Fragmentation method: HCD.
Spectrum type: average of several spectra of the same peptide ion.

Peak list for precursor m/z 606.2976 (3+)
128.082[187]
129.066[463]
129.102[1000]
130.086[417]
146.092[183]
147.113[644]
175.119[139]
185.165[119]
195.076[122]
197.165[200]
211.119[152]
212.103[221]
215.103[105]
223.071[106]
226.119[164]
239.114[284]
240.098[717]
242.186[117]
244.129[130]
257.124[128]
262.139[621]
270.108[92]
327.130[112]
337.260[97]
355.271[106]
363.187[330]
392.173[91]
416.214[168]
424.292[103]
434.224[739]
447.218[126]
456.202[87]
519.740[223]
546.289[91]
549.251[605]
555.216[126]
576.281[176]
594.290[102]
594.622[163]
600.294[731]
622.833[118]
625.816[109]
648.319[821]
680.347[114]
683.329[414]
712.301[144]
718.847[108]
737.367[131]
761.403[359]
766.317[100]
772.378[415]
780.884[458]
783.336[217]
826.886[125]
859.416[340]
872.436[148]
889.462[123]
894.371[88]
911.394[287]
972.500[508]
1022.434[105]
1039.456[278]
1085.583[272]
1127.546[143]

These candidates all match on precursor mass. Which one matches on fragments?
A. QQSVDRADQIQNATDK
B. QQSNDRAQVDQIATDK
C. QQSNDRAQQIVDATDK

C, which is QQSNDRAQQIVDATDK.

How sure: 0.99
Peaks accounted for:
129.10	y1-18
648.32	y6
434.22	y4
600.29	parent-18(3+)
240.10	b2-17
147.11	y1
262.14	y2
549.25	y5
780.88	y14(2+)
130.09	y1-17
683.33	b12-18(2+)
761.40	y7
363.19	y3
911.39	b8-17
239.11	b2-18
1039.46	b9-17
519.74	b9-18(2+)
783.34	b7-17
576.28	b10-18(2+)
416.21	y4-18
872.44	y8-17
712.30	b6-17
737.37	y13(2+)
244.13	y2-18
257.12	b2
555.22	b5-18
826.89	b15-18(2+)
889.46	y8
622.83	y11(2+)
680.35	y12(2+)
327.13	b3-17
625.82	b11-18(2+)
718.85	b13-18(2+)
215.10	VD internal
392.17	b7-17(2+)
456.20	b8-17(2+)